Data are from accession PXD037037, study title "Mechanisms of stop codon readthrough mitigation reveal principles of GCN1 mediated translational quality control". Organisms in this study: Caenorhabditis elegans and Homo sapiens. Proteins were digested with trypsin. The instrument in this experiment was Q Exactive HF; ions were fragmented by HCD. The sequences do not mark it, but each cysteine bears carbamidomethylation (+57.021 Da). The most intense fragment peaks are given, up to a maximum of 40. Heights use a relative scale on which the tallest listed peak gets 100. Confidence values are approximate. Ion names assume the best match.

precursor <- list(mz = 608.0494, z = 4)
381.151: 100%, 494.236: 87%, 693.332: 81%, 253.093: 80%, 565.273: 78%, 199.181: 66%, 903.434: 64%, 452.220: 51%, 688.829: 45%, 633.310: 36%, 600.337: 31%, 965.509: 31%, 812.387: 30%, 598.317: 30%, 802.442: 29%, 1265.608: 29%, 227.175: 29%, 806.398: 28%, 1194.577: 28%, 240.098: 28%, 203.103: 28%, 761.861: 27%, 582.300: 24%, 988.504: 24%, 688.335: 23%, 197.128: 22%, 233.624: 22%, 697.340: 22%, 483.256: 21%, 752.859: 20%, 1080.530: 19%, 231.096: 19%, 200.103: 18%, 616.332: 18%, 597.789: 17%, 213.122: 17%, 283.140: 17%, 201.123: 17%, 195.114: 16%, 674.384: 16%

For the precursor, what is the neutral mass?
2428.168 Da, obtained as 4 × (m/z − 1.00728).

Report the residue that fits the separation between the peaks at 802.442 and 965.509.
The gap comes to 163.067. The residue that fits is tyrosine (Y), residue mass 163.063.

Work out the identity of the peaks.
200.103  int. AQ
203.103  int. TE-CO
231.096  int. TE
253.093  b2
283.140  b5++
381.151  b3
483.256  y7++
494.236  b4
565.273  b5
597.789  y9++
633.310  y10++
674.384  y5
688.335  y11-H2O++
688.829  y11-NH3++
693.332  b6
697.340  y11++
752.859  y12-H2O++
761.861  y12++
802.442  y6
812.387  y13++
965.509  y7
1080.530  y8
1194.577  y9
1265.608  y10

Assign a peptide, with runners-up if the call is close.
* DHQIAQLTEQANDYQERLEK (confidence 99%)

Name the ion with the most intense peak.
For m/z 381.151, the assignment is b3: the first 3 residues (DHQ), charge 1+.

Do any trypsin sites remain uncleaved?
n = 1; after R17.

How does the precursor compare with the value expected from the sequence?
Expected m/z 608.0477; deviation +2.7 ppm.

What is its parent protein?
DUF4476 domain-containing protein (CELE_R148.3, Q8ITY8, Caenorhabditis elegans), residues 628 to 647.